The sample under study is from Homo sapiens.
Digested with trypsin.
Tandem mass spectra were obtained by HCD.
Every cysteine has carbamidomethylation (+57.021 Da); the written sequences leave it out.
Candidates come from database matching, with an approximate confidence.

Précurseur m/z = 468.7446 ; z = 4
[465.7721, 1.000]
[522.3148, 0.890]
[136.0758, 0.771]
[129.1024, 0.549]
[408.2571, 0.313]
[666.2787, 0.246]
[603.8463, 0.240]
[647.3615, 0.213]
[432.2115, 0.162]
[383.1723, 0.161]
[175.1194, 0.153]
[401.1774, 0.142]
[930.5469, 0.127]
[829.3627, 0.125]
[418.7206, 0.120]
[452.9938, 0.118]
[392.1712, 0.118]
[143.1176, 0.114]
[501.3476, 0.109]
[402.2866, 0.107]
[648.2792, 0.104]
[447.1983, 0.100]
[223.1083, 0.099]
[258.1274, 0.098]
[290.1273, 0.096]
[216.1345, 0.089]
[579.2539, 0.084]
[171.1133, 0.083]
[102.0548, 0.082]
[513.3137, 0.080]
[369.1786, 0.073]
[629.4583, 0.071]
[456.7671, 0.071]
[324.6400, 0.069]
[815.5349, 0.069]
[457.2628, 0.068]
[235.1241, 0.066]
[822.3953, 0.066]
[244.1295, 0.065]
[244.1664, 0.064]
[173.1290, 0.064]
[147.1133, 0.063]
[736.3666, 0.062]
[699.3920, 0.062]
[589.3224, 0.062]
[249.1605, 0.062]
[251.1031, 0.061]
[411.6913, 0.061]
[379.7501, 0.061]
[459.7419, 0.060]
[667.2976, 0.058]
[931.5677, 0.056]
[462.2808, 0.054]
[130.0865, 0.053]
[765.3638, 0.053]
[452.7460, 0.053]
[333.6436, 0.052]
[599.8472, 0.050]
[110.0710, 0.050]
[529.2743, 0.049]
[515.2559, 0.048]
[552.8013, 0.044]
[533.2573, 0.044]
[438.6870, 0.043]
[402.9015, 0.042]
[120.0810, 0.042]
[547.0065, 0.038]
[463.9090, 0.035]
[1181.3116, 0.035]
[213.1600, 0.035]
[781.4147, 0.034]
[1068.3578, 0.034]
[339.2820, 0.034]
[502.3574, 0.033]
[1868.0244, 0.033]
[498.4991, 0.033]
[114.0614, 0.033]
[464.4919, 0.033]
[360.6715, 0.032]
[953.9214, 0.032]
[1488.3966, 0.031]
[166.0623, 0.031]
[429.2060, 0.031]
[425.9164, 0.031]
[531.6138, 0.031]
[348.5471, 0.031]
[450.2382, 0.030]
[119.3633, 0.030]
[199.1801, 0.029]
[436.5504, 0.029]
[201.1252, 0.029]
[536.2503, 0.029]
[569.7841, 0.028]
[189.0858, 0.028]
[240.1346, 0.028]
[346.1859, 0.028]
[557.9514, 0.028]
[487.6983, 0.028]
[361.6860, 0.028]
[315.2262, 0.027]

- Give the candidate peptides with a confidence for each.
  SKSEM[+15.9949]SYIDGEKVVKR
Assignment confidence: very strong, 99%

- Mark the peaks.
  465.7721  y8++
522.3148  y9++
136.0758  immonium Y
408.2571  y7++
666.2787  b6
603.8463  y10++
647.3615  y11++
432.2115  b4
175.1194  y1
930.5469  y8
501.3476  y4
402.2866  y3
223.1083  internal SY-CO
290.1273  b5++
216.1345  b2
579.2539  b5
102.0548  immonium E
513.3137  y9-H2O++
456.7671  y8-H2O++
324.6400  b6-H2O++
457.2628  y8-NH3++
251.1031  internal SY
379.7501  y6++
452.7460  prec-CH4SO++++
333.6436  b6++
402.9015  y10+++
464.4919  prec-NH3++++
348.5471  y9+++
315.2262  y5++

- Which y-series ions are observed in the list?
  y1, y3, y4, y5, y6, y7, y8, y9, y10 and y11.

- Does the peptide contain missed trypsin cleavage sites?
  The enzyme failed to cut after K2, K12 and K15, giving a count of 3.

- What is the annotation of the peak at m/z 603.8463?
  It is y10++ at m/z 603.8463: the last 10 residues (YIDGEKVVKR), charge 2+.